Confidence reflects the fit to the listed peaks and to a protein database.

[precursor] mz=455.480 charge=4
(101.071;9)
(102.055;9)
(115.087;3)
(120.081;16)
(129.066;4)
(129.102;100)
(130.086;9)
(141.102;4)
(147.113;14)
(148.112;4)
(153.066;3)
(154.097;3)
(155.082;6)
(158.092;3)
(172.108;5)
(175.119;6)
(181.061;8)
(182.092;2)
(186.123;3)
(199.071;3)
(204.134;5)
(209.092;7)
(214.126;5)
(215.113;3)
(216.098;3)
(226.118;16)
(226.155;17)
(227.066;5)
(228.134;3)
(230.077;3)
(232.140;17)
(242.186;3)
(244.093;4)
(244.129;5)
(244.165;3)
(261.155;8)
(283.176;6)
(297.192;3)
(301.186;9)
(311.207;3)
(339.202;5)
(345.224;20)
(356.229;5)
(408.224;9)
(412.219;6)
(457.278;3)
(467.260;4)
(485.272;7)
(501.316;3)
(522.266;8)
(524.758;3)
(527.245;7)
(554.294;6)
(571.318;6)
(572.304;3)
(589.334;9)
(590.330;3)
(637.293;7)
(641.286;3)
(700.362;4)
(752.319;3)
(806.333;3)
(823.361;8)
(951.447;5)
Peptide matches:
#1 KLNESQAPKADN[Deamidated]NFNK (good, 90%)
#2 KLNESQAPKADNN[Deamidated]FNK (speculative, 5%)
Same sequence; the site is what is uncertain.
PTMs: deamidation on N12; Calculated mass: 1817.8908 Da; Share of listed intensity explained: 57%; Order not shown by the fragments: K1-L2
Labelled peaks for the leading candidate:
y(1)-H2O	129.102
imm(F)	120.081
y(1)	147.113
imm(Q)	101.071
y(3)	408.224
y(1)-NH3	130.086
imm(E)	102.055
y(4)	522.266
y(7)	823.361
y(2)	261.155
y(5)	637.293
b(4)	485.272
internal PKADN[Deamidated]	527.245
b(5)-H2O	554.294
internal PKAD	412.219
y(2)-NH3	244.129
b(3)-NH3	339.202
y(8)	951.447
b(3)	356.229
b(6)	700.362
b(4)-H2O	467.260
b(5)	572.304
y(6)	752.319
y(9)²⁺	524.758
y(7)-NH3	806.333
internal PKADN[Deamidated]N	641.286
b(2)	242.186
a(4)	457.278
internal APK	297.192

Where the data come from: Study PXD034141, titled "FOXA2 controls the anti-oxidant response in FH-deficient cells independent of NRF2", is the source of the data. The origin of the sample is Mus musculus. The sample: strain: Fh1fl/fl cell line; material: cells; genotype: wild type (Fh1 floxed); treatment: normal IgG pull-down; time: 48 hours culture; extract: RIME immunoprecipitation, on-bead tryptic digest. Digest: trypsin. Fragmentation by HCD; spectra measured on Q Exactive HF.